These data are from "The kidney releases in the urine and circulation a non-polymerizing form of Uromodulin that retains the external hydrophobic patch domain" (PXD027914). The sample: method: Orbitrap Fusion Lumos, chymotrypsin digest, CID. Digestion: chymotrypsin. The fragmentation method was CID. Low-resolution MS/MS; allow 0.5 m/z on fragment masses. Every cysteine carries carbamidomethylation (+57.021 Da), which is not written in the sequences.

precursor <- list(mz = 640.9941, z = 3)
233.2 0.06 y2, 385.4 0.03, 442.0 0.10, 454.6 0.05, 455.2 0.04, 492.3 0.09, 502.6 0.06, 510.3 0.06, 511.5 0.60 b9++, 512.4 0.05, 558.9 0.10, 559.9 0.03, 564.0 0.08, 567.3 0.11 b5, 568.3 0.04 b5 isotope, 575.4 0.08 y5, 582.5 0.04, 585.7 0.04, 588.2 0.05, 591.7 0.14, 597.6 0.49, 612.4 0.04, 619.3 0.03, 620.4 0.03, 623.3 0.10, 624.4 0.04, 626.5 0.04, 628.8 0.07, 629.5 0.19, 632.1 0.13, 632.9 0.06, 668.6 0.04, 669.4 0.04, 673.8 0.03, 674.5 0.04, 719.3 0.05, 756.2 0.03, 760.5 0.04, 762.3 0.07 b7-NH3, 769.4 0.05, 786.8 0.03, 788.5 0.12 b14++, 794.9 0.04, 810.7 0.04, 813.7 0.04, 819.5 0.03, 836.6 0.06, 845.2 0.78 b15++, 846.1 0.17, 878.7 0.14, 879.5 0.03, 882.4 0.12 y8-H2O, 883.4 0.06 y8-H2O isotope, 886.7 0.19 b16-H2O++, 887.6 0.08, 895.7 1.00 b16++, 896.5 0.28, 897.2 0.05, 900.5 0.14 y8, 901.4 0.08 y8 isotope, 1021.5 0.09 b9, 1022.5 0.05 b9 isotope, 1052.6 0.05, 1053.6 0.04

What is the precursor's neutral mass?
1919.960 Da = 3 × (m/z − 1.00728).

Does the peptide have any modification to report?
No modification to report.

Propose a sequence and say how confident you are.
NRAPQPDELPEVDNLTL
Match confidence: secure, 99%

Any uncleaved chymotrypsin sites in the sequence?
Count: 1. Location: after L15.